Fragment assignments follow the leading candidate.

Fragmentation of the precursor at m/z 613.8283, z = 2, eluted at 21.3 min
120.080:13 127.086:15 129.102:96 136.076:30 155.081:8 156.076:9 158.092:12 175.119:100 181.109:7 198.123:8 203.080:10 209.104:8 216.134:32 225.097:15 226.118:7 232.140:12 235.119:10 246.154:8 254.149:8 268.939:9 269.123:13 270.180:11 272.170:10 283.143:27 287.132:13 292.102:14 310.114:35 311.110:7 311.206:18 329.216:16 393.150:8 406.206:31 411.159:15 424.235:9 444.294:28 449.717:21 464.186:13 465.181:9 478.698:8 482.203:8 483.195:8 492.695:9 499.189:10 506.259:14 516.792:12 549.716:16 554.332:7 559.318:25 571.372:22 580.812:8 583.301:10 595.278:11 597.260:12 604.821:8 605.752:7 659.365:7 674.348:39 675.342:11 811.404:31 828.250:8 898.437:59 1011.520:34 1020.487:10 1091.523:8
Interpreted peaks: y(1) at 175.12; y(8) at 898.44; y(6) at 674.35; y(9) at 1011.52; b(2) at 216.13; y(7)++ at 406.21; y(7) at 811.40; y(4) at 444.29; y(5) at 559.32; y(8)++ at 449.72; b(3)-H2O at 311.21; b(3) at 329.22; int SH at 225.10; y(9)++ at 506.26; y(1)-NH3 at 158.09; y(2) at 232.14; int LVG at 270.18; b(2)-H2O at 198.12; precursor-H2O++ at 604.82
Putative IDs:
1) SKLSHDDLVGR [0.99]
Modifications: none
Molecular formula: C51H87N17O18
Theoretical neutral mass: 1225.6415 Da
Share of listed intensity explained: 46%
Backbone bonds with an ion: 8 of 10
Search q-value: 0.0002
Organism: Salpingoeca rosetta
Precursor neutral mass: 1225.642 Da

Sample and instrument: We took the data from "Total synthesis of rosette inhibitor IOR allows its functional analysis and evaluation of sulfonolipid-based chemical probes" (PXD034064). The sample was digested using trypsin.